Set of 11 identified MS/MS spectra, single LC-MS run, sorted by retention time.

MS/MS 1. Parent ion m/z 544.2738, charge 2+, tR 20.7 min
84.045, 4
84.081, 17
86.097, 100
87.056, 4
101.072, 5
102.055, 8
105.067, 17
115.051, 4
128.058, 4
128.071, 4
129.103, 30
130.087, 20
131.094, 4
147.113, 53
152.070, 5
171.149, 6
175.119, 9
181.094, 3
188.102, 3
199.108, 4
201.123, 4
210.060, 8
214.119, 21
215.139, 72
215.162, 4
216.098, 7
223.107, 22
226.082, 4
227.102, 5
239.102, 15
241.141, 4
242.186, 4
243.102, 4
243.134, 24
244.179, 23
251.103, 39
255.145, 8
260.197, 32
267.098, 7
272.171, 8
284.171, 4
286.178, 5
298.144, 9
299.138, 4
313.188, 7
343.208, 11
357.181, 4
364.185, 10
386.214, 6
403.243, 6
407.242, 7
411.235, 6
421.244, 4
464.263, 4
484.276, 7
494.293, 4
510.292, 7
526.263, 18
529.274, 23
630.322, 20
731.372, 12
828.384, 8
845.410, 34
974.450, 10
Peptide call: IENTTGEAPR
Posterior probability: 99%
Other possibilities: nothing close
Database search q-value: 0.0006; Observed mass: 1086.533 Da; Residues the ladder does not order: G6-E7
Assigned peaks: 175.119 y1, 272.171 y2, 343.208 y3, 529.274 y5, 630.322 y6, 731.372 y7, 845.410 y8, 974.450 y9, 243.134 b2, 357.181 b3, 255.145 y2-NH3, 828.384 y8-NH3, 215.139 a2, 188.102 internal NT-CO, 216.098 internal NT, 84.045 imm(E-H2O), 86.097 imm(L/I), 87.056 imm(N), 102.055 imm(E)

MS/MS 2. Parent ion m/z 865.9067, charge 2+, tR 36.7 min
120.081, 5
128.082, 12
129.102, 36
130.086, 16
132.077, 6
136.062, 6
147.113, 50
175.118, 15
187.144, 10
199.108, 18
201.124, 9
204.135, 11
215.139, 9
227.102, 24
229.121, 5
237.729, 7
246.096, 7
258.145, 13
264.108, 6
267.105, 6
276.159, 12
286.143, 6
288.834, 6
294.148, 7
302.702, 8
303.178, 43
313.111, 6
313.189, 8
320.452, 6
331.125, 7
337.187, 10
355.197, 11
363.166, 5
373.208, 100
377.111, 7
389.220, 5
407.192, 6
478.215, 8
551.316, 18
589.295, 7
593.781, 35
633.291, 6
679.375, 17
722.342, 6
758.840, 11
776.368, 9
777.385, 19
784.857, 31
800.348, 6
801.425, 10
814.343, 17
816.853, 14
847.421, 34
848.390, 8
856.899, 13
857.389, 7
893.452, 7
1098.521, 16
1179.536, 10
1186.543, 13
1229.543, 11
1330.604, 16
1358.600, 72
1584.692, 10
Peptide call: LTTNDGPRNEMEPEK
Posterior probability: 99%
Other possibilities: nothing close
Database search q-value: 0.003; Observed mass: 1729.799 Da; Residues the ladder does not order: L1-T2, T3-D5, G6-E10
Assigned peaks: 147.113 y1, 276.159 y2, 373.208 y3, 633.291 y5, 1186.543 y10, 593.781 y10^2+, 758.840 y13^2+, 215.139 b2, 1098.521 b10, 1229.543 b11, 1358.600 b12, 1584.692 b14, 129.102 y1-H2O, 130.086 y1-NH3, 258.145 y2-H2O, 355.197 y3-H2O, 800.348 y14-H2O^2+, 187.144 a2, 1330.604 a12, 856.899 parent-H2O^2+, 857.389 parent-NH3^2+, 199.108 internal EP-CO, 227.102 internal EP, 331.125 internal TND

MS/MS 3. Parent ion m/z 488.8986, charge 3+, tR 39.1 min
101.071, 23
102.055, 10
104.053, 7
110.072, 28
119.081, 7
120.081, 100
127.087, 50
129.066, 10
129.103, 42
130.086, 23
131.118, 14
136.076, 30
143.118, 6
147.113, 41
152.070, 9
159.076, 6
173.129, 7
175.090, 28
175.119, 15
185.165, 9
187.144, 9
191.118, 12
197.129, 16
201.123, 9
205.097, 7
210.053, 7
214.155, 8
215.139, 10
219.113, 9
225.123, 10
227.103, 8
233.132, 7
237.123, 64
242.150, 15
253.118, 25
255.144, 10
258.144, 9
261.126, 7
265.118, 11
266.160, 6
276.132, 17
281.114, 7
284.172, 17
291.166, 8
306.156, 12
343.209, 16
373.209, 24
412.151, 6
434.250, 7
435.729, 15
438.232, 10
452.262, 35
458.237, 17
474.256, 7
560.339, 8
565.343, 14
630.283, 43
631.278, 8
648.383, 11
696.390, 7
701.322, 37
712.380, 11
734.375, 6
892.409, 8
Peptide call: AMQLESTEHYQK
Posterior probability: 90%
Other possibilities: nothing close
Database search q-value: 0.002; Observed mass: 1463.674 Da; Residues the ladder does not order: A1-E5, S6-H9, Y10-Q11
Assigned peaks: 147.113 y1, 438.232 y3, 892.409 y7, 129.103 y1-H2O, 130.086 y1-NH3, 258.144 y2-NH3, 175.090 a2, 101.071 imm(Q), 102.055 imm(E), 104.053 imm(M), 110.072 imm(H), 136.076 imm(Y)

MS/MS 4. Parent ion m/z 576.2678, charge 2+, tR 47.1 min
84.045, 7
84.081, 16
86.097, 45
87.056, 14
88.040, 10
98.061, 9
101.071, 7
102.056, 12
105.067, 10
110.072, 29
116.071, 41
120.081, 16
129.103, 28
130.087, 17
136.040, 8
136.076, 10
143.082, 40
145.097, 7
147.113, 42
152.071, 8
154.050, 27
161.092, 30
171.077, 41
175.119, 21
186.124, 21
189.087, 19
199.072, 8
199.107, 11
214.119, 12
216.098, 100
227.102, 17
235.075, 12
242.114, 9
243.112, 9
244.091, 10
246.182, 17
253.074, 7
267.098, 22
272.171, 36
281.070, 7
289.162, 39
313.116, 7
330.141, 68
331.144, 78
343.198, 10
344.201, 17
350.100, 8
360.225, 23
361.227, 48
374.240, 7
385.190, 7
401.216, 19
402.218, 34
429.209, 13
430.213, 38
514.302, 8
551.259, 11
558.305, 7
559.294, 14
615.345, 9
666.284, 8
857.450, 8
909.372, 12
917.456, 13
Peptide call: SM(ox)DADIENIK
Posterior probability: 90%
Other possibilities: nothing close
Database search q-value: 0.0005; Observed mass: 1150.521 Da; Residues the ladder does not order: S1-M2, A4-E7, N8-I9
Assigned peaks: 147.113 y1, 374.240 y3, 917.456 y8, 235.075 b2, 350.100 b3, 129.103 y1-H2O, 130.087 y1-NH3, 171.077 b2-CH4SO, 84.045 imm(E-H2O), 84.081 imm(K-NH3), 86.097 imm(L/I), 87.056 imm(N), 88.040 imm(D), 102.056 imm(E)

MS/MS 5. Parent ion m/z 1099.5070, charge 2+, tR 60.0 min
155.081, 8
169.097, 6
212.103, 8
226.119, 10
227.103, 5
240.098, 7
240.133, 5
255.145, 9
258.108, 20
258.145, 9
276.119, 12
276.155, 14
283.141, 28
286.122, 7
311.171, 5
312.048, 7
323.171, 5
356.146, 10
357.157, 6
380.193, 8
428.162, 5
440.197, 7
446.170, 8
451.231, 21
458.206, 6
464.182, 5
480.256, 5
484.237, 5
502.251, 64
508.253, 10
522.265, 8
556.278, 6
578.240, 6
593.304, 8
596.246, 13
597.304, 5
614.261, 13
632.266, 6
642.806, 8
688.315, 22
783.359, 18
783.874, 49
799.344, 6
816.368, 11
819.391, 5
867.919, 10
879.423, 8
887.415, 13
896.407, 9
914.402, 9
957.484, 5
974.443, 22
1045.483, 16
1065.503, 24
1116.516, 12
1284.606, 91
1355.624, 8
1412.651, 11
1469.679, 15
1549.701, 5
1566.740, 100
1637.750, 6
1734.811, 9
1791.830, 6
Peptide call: SSTMGPAPGGAPAAASAQGEPEEK
Posterior probability: 99%
Other possibilities: nothing close
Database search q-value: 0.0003; Observed mass: 2196.999 Da; Residues the ladder does not order: S1-T3, G10-A11, P12-A13, G19-E20, P21-E22, E23-K24
Assigned peaks: 276.155 y2, 502.251 y4, 688.315 y6, 816.368 y7, 887.415 y8, 974.443 y9, 1045.483 y10, 1116.516 y11, 1284.606 y13, 642.806 y13^2+, 1412.651 y15, 1469.679 y16, 1566.740 y17, 783.874 y17^2+, 819.391 y18^2+, 1734.811 y19, 867.919 y19^2+, 1791.830 y20, 276.119 b3, 464.182 b5, 632.266 b7, 914.402 b11, 258.145 y2-H2O, 484.237 y4-H2O, 799.344 y7-NH3, 258.108 b3-H2O, 446.170 b5-H2O, 614.261 b7-H2O, 1549.701 b19-H2O, 155.081 internal GP, 169.097 internal PA, 212.103 internal PGG, 226.119 internal GPA, 227.103 internal EP, 240.133 internal APA, 283.141 internal APGG, 286.122 internal MGP, 311.171 internal APAA, 323.171 internal GPAP, 356.146 internal EPE, 357.157 internal MGPA, 380.193 internal PAPGG, 451.231 internal PAPGGA

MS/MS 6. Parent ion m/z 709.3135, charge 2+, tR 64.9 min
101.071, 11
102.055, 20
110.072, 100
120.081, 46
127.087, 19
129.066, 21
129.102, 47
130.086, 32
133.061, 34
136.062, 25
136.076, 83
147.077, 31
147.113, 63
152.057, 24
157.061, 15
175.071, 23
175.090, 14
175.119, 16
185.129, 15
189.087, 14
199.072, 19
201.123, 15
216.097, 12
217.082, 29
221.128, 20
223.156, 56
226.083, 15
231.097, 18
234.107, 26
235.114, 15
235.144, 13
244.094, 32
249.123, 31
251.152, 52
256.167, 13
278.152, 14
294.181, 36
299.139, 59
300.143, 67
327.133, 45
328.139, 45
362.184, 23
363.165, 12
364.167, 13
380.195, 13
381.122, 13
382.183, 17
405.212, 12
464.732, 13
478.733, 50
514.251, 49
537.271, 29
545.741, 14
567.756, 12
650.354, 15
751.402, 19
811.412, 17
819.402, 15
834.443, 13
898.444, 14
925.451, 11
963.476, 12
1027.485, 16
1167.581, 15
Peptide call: SSSEEM(ox)TLNEFK
Posterior probability: 99%
Other possibilities: nothing close
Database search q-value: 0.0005; Observed mass: 1416.612 Da; Residues the ladder does not order: S3-E4, N9-E10
Assigned peaks: 147.113 y1, 294.181 y2, 537.271 y4, 650.354 y5, 751.402 y6, 898.444 y7, 1027.485 y8, 514.251 y8^2+, 175.071 b2, 129.102 y1-H2O, 130.086 y1-NH3, 405.212 y3-H2O, 834.443 y7-CH4SO, 157.061 b2-H2O, 244.094 b3-H2O, 147.077 a2, 234.107 a3, 102.055 imm(E), 120.081 imm(F)

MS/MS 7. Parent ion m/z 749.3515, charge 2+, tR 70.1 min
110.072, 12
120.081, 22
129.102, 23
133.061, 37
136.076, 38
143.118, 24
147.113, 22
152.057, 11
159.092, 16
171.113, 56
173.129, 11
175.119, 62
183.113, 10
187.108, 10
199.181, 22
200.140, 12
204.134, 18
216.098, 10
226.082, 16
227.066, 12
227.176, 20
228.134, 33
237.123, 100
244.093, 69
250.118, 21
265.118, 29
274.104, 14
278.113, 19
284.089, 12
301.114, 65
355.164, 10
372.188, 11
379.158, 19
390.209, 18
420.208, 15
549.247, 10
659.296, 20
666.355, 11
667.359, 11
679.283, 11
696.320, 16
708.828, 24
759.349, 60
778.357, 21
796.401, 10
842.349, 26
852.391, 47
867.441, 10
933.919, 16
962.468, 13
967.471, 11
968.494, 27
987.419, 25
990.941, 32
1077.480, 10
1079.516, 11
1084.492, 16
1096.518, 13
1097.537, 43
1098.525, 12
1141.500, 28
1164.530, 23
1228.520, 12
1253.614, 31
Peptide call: VAVSDALYM(ox)NNER
Posterior probability: 90%
Other possibilities: nothing close
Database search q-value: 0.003; Observed mass: 1496.688 Da; Residues the ladder does not order: V1-A2, D5-L7, M9-E12
Assigned peaks: 175.119 y1, 679.283 y5, 842.349 y6, 1141.500 y9, 1228.520 y10, 171.113 b2, 962.468 y8-CH4SO, 1164.530 y10-CH4SO, 143.118 a2, 136.076 imm(Y)

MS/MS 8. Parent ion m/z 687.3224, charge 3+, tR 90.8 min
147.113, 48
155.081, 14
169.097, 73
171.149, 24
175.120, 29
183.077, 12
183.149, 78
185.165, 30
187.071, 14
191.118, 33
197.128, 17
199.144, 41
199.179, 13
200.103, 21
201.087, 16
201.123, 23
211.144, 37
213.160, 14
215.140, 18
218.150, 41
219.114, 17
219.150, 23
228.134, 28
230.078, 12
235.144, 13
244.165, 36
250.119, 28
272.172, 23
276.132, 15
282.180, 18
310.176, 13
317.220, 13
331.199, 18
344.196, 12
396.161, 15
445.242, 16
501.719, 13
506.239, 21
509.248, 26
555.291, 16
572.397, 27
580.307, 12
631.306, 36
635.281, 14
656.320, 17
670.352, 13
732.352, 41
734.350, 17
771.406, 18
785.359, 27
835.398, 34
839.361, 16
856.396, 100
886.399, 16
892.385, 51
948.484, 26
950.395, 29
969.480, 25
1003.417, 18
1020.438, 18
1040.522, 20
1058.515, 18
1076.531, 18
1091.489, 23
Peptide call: NSGHLFEAIAQC(cam)TGENSPK
Posterior probability: 99%
Other possibilities: nothing close
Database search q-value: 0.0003; Observed mass: 2058.945 Da; Residues the ladder does not order: N1-H4, G14-E15
Assigned peaks: 147.113 y1, 244.165 y2, 331.199 y3, 445.242 y4, 631.306 y6, 732.352 y7, 892.385 y8, 1020.438 y9, 1091.489 y10, 396.161 b4, 509.248 b5, 656.320 b6, 785.359 b7, 856.396 b8, 969.480 b9, 1040.522 b10, 1003.417 y9-NH3, 501.719 y9-H2O^2+, 839.361 b8-NH3
Probably mixed in: VVVQLTVEPM(ox)SR/2 at m/z 687.38, with 175.120 y1, 199.144 b2, 506.239 y4, 635.281 y5, 734.350 y6, 835.398 y7, 948.484 y8

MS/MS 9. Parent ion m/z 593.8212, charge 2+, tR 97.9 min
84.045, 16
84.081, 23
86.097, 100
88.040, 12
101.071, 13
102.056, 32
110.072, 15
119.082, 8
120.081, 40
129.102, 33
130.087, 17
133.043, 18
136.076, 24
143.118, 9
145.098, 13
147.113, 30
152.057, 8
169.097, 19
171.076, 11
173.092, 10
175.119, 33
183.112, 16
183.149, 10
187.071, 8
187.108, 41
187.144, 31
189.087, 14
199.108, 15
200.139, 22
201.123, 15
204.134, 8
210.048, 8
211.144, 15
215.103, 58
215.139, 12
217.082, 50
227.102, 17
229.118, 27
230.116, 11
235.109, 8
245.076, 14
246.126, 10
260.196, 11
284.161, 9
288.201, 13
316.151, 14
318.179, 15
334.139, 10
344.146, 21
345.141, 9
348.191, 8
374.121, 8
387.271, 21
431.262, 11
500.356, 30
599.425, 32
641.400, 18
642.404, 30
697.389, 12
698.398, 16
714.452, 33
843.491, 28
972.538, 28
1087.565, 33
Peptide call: VDEEDVIVLR
Posterior probability: 99%
Other possibilities: nothing close
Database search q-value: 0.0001; Observed mass: 1185.628 Da; Residues the ladder does not order: none
Assigned peaks: 175.119 y1, 288.201 y2, 387.271 y3, 500.356 y4, 599.425 y5, 714.452 y6, 843.491 y7, 972.538 y8, 1087.565 y9, 215.103 b2, 344.146 b3, 187.108 a2, 316.151 a3, 374.121 internal DEE, 84.045 imm(E-H2O), 86.097 imm(L/I), 88.040 imm(D), 102.056 imm(E)

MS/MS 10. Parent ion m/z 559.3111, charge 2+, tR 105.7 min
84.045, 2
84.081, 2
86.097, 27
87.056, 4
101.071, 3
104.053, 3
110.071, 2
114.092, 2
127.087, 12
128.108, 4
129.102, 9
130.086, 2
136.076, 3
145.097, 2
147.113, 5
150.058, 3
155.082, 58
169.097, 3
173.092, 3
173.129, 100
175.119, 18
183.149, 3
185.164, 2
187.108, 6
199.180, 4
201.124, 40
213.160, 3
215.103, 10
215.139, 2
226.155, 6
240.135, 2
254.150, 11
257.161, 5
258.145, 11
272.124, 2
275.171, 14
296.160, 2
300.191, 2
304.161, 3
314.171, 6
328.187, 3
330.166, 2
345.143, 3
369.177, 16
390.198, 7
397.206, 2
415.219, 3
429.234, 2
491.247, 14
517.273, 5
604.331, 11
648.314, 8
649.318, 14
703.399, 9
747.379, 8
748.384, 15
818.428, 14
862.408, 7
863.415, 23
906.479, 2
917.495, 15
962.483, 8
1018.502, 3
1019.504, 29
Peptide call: SIVDVLTDQK
Posterior probability: 99%
Other possibilities: nothing close
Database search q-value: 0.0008; Observed mass: 1116.608 Da; Residues the ladder does not order: S1-I2
Assigned peaks: 147.113 y1, 275.171 y2, 390.198 y3, 491.247 y4, 604.331 y5, 703.399 y6, 818.428 y7, 917.495 y8, 201.124 b2, 300.191 b3, 415.219 b4, 129.102 y1-H2O, 130.086 y1-NH3, 257.161 y2-H2O, 258.145 y2-NH3, 397.206 b4-H2O, 173.129 a2, 185.164 internal IV-CO, 187.108 internal VD-CO, 213.160 internal IV, 215.103 internal VD, 215.139 internal LT, 314.171 internal VDV, 328.187 internal IVD, 330.166 internal LTD, 345.143 internal TDQ, 429.234 internal DVLT, 84.045 imm(Q-NH3), 84.081 imm(K-NH3), 86.097 imm(L/I), 101.071 imm(Q)

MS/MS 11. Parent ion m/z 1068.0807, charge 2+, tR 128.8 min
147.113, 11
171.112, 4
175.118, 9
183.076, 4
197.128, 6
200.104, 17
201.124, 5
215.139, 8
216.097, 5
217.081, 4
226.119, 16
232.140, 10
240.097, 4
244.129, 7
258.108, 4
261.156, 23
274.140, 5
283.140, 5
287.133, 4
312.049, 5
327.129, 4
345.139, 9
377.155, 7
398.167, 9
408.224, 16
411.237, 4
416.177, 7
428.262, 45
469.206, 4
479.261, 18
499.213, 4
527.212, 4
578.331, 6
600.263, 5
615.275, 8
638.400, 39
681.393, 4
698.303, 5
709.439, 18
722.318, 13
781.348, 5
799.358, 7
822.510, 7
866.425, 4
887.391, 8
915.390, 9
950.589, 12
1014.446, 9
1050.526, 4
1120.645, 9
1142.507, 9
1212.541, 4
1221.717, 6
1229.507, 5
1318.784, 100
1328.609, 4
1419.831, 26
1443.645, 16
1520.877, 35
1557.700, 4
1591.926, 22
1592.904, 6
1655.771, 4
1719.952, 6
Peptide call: AQSEQATTPTGIQLAPIPVGR
Posterior probability: 99%
Other possibilities: nothing close
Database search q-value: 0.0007; Observed mass: 2134.147 Da; Residues the ladder does not order: A1-Q2, T10-I12, P16-I17, P18-V19
Assigned peaks: 175.118 y1, 232.140 y2, 428.262 y4, 638.400 y6, 709.439 y7, 822.510 y8, 950.589 y9, 1221.717 y12, 1318.784 y13, 1419.831 y14, 1520.877 y15, 1591.926 y16, 1719.952 y17, 200.104 b2, 287.133 b3, 416.177 b4, 615.275 b6, 411.237 y4-NH3, 183.076 b2-NH3, 398.167 b4-H2O, 527.212 b5-NH3, 698.303 b7-H2O, 799.358 b8-H2O, 171.112 internal GI, 197.128 internal PV, 216.097 internal QS, 217.081 internal SE, 240.097 internal EQ-H2O, 258.108 internal EQ, 274.140 internal ATT, 327.129 internal QSE-H2O, 345.139 internal QSE

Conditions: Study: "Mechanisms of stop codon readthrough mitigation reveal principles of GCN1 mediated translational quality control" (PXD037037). Organisms in this study: Caenorhabditis elegans and Homo sapiens. The proteins underwent trypsin digestion. The mass spectrometer used was Q Exactive HF, with HCD as the fragmentation method.